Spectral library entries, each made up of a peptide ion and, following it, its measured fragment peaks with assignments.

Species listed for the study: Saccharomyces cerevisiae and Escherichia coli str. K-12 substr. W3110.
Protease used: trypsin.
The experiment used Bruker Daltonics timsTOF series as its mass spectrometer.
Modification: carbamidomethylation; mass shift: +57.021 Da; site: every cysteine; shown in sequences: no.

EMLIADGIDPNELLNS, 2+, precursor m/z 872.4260
261.090[3] b2
261.097[3]
341.145[3] int(PNE)
356.160[4] b3-H2O
374.176[8] b3
453.228[4]
469.253[3] b4-H2O
487.256[13] b4
541.294[4]
567.318[4]
569.252[5]
586.275[6]
617.260[6]
626.280[5]
628.388[3]
634.326[3]
638.291[3]
649.800[4]
654.391[3]
655.304[5] b6-H2O
655.384[4]
666.910[3]
673.321[3] b6
676.829[4]
683.310[3]
683.347[4]
730.343[8] b7
753.445[4]
768.384[3] y7-H2O
769.372[3] y7-NH3
786.407[9] y7
786.978[3]
796.391[6]
812.333[3]
815.430[9] a8
820.507[6]
825.414[3] b8-H2O
843.422[11] b8
846.746[3]
901.422[7] y8
925.429[4]
958.449[12] b9
967.472[4]
991.521[4]
1016.517[4]
1038.507[3]
1054.494[3] y10-NH3
1151.545[3] b11-H2O
1168.556[10] y11-H2O
1298.604[3] b12
1299.579[6]
1299.608[3] b12 isotope
1305.713[4]
1323.722[5]
1411.692[4] b13
1452.784[4]
1554.962[5]
1658.012[23]
1724.048[48]
1728.009[4]
1743.063[100]
1743.960[4]
1746.005[7]
1748.026[5]
Confidence: 99%